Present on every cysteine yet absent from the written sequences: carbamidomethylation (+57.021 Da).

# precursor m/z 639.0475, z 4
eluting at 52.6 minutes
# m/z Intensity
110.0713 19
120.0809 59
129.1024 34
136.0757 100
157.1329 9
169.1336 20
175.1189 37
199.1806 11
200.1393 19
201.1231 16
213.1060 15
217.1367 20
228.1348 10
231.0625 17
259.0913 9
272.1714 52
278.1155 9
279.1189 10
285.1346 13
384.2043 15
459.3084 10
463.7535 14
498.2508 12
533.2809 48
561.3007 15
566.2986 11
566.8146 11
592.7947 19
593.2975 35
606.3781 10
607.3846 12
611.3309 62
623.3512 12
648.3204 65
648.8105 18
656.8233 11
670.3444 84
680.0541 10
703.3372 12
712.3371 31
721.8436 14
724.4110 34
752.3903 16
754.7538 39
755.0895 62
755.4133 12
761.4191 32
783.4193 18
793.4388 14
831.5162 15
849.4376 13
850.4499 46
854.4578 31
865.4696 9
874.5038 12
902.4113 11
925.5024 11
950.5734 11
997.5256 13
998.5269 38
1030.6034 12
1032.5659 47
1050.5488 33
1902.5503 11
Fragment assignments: 110.0713 H immonium, 120.0809 F immonium, 175.1189 y1, 272.1714 y2, 533.2809 y4, 592.7947 y11^2, 648.3204 y12-NH3^2, 656.8233 y12^2, 670.3444 y5, 712.3371 y13-H2O^2, 783.4193 y6, 854.4578 y7, 925.5024 y8
Assignment: (+42.01)-FHVNLLCGEEQGSDAALHFNPR [90%]
Calculated mass: 2552.1867 Da | Precursor mass error: -10.1 ppm | Species: Homo sapiens

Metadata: organism=Homo sapiens. The peptides come from proteins digested with trypsin. The data were collected using HCD fragmentation.